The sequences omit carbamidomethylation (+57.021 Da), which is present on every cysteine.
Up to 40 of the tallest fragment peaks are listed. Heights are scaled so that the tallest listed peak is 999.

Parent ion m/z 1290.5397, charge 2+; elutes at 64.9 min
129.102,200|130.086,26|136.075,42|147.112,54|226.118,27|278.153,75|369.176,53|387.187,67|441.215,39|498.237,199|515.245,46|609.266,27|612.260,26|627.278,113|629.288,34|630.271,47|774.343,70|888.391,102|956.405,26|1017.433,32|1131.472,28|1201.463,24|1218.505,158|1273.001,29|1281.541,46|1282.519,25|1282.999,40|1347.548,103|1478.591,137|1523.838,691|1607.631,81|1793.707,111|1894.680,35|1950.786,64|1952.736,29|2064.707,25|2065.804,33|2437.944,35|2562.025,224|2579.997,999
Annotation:
- y1-H2O, 129.102
- y1-NH3, 130.086
- Imm-Y, 136.075
- y1, 147.112
- y2, 278.153
- b3-H2O, 369.176
- b3, 387.187
- y3, 441.215
- y4, 498.237
- b4, 515.245
- y5-H2O, 609.266
- b5-NH3, 612.260
- y5, 627.278
- b5, 629.288
- y6, 774.343
- y7, 888.391
- b8-NH3, 956.405
- y8, 1017.433
- y9, 1131.472
- y10, 1218.505
- y11, 1347.548
- y12, 1478.591
- y13, 1607.631
- y14, 1793.707
- y17, 2065.804
Proposed peptide: [Acetyl]-TKDQNGTWEMESNENFEGYMK
Chance of being right: 98%
Chemical formula: C109H158N28O41S2
Precursor mass error: +2.6 ppm
Intensity explained: 45%
Protein match: Retinol-binding protein 2 (Rbp2, Q08652)
Protein's organism: Mus musculus
Measured neutral mass: 2579.065 Da
Residues the ladder does not order: T1-D3, G6-T7

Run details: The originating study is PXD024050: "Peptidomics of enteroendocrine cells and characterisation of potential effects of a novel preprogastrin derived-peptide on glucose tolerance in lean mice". Sample source (organism): Mus musculus. A protease was not used on the sample before the peptides were measured. Which instrument? Q Exactive.